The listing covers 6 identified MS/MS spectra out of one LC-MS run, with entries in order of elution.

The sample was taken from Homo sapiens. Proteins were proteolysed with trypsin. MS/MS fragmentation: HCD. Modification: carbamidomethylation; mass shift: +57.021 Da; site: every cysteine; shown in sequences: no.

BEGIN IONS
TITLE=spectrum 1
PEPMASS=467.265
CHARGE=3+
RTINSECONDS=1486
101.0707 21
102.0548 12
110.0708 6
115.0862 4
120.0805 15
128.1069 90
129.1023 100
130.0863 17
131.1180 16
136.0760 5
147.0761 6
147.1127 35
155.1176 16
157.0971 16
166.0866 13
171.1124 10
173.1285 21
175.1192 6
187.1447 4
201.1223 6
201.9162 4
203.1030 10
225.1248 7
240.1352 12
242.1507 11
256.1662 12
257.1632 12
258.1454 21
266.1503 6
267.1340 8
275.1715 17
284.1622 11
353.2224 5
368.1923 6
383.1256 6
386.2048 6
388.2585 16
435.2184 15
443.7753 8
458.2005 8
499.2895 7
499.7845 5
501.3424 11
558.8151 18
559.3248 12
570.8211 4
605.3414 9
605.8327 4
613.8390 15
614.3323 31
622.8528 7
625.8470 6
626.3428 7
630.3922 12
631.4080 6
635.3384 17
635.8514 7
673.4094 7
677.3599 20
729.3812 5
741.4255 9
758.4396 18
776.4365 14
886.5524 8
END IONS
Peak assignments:
y1-18 129.1023
a1 128.1069
y1 147.1127
y10-17^2 614.3323
Q immonium 101.0707
y2-17 258.1454
y6 758.4396
y9^2 558.8151
y1-17 130.0863
y2 275.1715
y3 388.2585
y10-18^2 613.8390
y5 630.3922
y2-18 257.1632
E immonium 102.0548
a2 256.1662
b2 284.1622
internal-LQ 242.1507
y4 501.3424
y6-17 741.4255
y7^2 443.7753
y7 886.5524
b2-17 267.1340
y10^2 622.8528
y8-18^2 499.2895
internal-EKQ-18 368.1923
b2-18 266.1503
internal-EKQ 386.2048
y8-17^2 499.7845
Suggested sequence: (+42.01)-LQTEKQELLQK
P(correct): 99%
Taxon: Homo sapiens

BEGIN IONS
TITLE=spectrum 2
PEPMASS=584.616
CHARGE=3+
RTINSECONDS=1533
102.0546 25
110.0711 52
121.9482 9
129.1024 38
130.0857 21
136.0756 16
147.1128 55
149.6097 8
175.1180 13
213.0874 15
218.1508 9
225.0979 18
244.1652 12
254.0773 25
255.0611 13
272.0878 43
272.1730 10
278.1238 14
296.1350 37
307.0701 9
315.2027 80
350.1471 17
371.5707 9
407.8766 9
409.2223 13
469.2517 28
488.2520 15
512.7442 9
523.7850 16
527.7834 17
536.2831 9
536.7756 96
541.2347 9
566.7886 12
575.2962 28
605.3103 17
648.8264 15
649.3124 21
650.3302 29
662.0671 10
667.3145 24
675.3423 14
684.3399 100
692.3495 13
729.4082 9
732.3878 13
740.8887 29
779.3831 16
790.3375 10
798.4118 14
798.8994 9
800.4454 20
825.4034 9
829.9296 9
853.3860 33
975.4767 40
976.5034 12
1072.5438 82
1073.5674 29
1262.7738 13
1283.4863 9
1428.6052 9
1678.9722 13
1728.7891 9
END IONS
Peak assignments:
y13^2 684.3399
y10^2 536.7756
y10 1072.5438
H immonium 110.0711
b2 272.0878
y9 975.4767
internal-ASH 296.1350
y14^2 740.8887
y6 650.3302
y5-18 575.2962
b2-18 254.0773
E immonium 102.0546
internal-SH 225.0979
y11^2 605.3103
Y immonium 136.0756
y7 779.3831
y9^2 488.2520
y12^2 648.8264
internal-ASH-18 278.1238
y13-18^2 675.3423
internal-IASH 409.2223
b2-17 255.0611
y1 175.1180
y2 272.1730
Suggested sequence: (+42.01)-NDIASHPPVEGSYAPR
P(correct): 99%
Taxon: Homo sapiens

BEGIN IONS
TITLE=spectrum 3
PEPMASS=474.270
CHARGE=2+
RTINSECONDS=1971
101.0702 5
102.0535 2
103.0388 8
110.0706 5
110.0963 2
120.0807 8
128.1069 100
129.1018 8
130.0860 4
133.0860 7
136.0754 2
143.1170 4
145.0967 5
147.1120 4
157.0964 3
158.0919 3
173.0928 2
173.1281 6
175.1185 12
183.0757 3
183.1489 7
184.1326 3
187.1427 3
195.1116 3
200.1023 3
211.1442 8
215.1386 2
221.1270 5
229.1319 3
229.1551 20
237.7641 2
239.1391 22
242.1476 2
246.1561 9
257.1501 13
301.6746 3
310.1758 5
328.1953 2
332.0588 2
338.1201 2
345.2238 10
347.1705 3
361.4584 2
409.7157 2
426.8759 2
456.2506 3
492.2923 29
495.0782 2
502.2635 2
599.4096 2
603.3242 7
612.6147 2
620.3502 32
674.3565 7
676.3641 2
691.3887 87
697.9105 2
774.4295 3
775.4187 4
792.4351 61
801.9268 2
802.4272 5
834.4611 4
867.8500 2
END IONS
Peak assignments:
a1 128.1069
y6 691.3887
y7 792.4351
y5 620.3502
y4 492.2923
b2-18 239.1391
a2 229.1551
b2 257.1501
y1 175.1185
y3 345.2238
y2 246.1561
F immonium 120.0807
y6-17 674.3565
internal-TA-28 145.0967
Q immonium 101.0702
b3-18 310.1758
y7-18 774.4295
y1-17 158.0919
y2-17 229.1319
internal-AQ 200.1023
internal-AQF 347.1705
internal-TA 173.0928
y3-17 328.1953
Suggested sequence: (+42.01)-LTAQFVAR
P(correct): 99%
Taxon: Homo sapiens

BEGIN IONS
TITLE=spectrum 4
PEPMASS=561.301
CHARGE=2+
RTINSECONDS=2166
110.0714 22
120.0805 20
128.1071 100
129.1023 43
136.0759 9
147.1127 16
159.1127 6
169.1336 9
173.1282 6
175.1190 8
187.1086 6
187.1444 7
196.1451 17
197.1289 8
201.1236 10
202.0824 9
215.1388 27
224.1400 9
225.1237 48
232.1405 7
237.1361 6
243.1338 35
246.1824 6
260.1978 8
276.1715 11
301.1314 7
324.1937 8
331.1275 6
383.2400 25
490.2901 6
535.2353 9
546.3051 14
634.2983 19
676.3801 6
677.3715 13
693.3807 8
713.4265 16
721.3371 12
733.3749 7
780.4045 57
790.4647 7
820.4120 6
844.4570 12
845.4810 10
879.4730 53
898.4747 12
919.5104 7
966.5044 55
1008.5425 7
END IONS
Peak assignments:
a1 128.1071
y6 780.4045
y8 966.5044
y7 879.4730
b2-18 225.1237
y1-18 129.1023
b2 243.1338
a2 215.1388
y3 383.2400
H immonium 110.0714
F immonium 120.0805
y1 147.1127
y4 546.3051
Y immonium 136.0759
b3-18 324.1937
internal-YH 301.1314
y2 246.1824
internal-SV 187.1086
internal-HV 237.1361
internal-SV-28 159.1127
Suggested sequence: (+42.01)-ISVSFYHVK
P(correct): 99%
Taxon: Homo sapiens

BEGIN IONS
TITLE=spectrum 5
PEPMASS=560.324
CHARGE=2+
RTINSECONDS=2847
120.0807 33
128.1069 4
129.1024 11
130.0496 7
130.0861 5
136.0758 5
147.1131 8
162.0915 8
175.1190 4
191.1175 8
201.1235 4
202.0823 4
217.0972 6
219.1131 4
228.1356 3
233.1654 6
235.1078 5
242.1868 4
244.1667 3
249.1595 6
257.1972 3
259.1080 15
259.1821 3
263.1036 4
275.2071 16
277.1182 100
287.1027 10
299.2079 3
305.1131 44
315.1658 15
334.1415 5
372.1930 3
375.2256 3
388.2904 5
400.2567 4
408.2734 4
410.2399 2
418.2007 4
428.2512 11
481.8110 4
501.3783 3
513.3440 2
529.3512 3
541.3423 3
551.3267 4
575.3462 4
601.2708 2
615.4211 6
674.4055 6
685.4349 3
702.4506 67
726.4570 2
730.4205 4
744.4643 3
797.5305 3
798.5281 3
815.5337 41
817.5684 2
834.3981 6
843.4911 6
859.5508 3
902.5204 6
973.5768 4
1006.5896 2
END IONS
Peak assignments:
a2 277.1182
y6 702.4506
b2 305.1131
y7 815.5337
F immonium 120.0807
y2 275.2071
internal-ISN 315.1658
internal-ISNL 428.2512
y1-18 129.1024
b2-18 287.1027
y1 147.1131
a1 130.0496
y5 615.4211
y3 388.2904
y1-17 130.0861
precursor-18^2 551.3267
internal-IS 201.1235
internal-SN 202.0823
y8^2 481.8110
internal-LK 242.1868
b3 418.2007
y7^2 408.2734
y6-17 685.4349
y7-18 797.5305
y2-18 257.1972
internal-NL 228.1356
y4 501.3783
b5-18 601.2708
Suggested sequence: (+42.01)-DFISNLLKK
P(correct): 99%
Taxon: Homo sapiens

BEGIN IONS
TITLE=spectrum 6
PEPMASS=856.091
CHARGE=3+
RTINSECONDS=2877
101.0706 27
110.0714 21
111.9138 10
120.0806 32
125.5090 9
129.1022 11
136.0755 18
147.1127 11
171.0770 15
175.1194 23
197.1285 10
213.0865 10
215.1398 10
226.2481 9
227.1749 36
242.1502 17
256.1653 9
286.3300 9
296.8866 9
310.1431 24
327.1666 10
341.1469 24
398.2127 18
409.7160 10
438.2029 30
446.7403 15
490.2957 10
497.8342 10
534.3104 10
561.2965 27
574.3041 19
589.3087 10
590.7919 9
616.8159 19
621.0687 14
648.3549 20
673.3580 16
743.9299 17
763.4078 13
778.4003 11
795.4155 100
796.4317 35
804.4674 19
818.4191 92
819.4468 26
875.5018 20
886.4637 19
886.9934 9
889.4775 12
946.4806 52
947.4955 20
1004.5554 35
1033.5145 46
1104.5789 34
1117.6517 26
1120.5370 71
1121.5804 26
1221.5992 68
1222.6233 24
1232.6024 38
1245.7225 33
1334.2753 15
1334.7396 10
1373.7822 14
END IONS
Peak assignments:
b6 795.4155
y7 818.4191
y11 1120.5370
y12 1221.5992
y9 946.4806
y10 1033.5145
b10 1232.6024
internal-LL 227.1749
F immonium 120.0806
internal-PPDQ 438.2029
Q immonium 101.0706
internal-PDQ 341.1469
internal-PPD 310.1431
H immonium 110.0714
b5 648.3549
b10^2 616.8159
y5 574.3041
b6^2 398.2127
internal-QL 242.1502
b11^2 673.3580
b1 171.0770
b7^2 446.7403
b6-17 778.4003
y1-18 129.1022
y1 147.1127
internal-LT 215.1398
internal-PD 213.0865
y7^2 409.7160
internal-LT-18 197.1285
b4 534.3104
a2 256.1653
Suggested sequence: (+42.01)-QLLHNFPPDQLTSSGAPFWSGPK
P(correct): 99%
Taxon: Homo sapiens